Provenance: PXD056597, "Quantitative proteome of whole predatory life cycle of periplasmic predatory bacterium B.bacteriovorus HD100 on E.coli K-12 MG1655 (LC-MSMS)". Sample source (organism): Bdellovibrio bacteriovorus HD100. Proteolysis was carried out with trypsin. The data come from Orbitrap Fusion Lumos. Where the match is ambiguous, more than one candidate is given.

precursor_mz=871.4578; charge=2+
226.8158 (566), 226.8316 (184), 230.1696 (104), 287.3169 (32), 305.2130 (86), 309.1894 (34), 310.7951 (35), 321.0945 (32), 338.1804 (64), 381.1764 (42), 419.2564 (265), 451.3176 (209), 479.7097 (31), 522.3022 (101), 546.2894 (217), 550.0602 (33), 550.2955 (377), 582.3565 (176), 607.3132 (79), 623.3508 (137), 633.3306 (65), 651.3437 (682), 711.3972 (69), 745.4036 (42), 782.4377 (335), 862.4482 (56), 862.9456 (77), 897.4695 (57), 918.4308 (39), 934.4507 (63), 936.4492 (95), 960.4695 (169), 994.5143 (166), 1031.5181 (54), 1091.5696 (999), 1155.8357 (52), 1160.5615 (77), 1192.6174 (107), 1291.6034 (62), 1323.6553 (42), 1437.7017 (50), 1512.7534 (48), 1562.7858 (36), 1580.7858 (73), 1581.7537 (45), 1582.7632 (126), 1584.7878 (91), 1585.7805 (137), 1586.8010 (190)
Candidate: [TMTpro]-NMTPPDAEMK[TMTpro] (confidence 99%)
PTMs: a TMTpro tag on the N-terminus and a TMTpro tag on K10; Monoisotopic mass: 1740.9036 Da; Precursor mass error: -1.4 ppm; Bond coverage: 9 of 9; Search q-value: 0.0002; Protein match: Signal recognition particle protein (srp54, Q6ML93); Species: Bdellovibrio bacteriovorus
Fragment annotation:
305.2130	whole tag
381.1764	internal PPDA
419.2564	b1+
451.3176	y1+
522.3022	a2+
546.2894	y7++
550.2955	b2+
582.3565	y2+
623.3508	a3+
633.3306	b3-H2O+
651.3437	b3+
711.3972	y3+
782.4377	y4+
862.4482	parent-H2O++
862.9456	parent-NH3++
897.4695	y5+
960.4695	b6+
994.5143	y6+
1031.5181	b7+
1091.5696	y7+
1160.5615	b8+
1192.6174	y8+
1291.6034	b9+
1323.6553	y9+